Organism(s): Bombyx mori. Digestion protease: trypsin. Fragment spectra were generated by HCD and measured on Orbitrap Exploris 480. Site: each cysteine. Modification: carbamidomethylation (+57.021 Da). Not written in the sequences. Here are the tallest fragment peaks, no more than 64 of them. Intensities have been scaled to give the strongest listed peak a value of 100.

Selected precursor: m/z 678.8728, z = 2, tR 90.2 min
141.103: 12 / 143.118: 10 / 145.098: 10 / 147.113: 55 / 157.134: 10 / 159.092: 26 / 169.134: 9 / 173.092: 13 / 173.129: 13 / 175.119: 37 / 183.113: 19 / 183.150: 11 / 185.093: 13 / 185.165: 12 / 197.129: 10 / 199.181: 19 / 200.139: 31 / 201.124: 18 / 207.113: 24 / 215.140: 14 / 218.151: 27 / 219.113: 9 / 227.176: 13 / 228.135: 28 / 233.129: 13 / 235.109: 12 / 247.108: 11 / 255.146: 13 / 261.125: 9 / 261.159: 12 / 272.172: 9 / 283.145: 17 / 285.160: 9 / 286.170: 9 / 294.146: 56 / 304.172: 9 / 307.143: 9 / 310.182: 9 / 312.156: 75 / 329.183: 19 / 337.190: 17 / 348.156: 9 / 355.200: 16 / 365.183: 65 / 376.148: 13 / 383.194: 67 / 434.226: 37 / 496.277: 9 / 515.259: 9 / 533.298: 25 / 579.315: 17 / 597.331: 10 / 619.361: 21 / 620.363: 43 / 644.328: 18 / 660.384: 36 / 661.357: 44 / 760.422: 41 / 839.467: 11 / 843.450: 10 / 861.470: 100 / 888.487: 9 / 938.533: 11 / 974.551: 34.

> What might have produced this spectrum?
[Gln->pyro-Glu]-QVTALTVQVSEAK (0.99)

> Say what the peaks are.
861.470 → y8
312.156 → b3
383.194 → b4
365.183 → b4-H2O
294.146 → b3-H2O
147.113 → y1
661.357 → y6
760.422 → y7
434.226 → y4
974.551 → y9
200.139 → y2-H2O
228.135 → int(VQ)
218.151 → y2
533.298 → y5
329.183 → y3-H2O
183.113 → a2
201.124 → y2-NH3
644.328 → y6-NH3
579.315 → b6-H2O
355.200 → a4
215.140 → int(LT)
173.092 → int(TA)
197.129 → int(LT-H2O)
145.098 → int(TA-CO)
597.331 → b6
496.277 → b5

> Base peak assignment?
The signal at m/z 861.470 is annotated y8: the last 8 residues (TVQVSEAK), charge 1+.

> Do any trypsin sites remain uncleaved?
No missed cleavages.

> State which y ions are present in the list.
y1, y2, y4, y5, y6, y7, y8 and y9.

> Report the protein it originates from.
Myosin heavy chain, non-muscle (A0A8R2QZ99), residues 1368 to 1380; number of other genes with the same peptide: 2.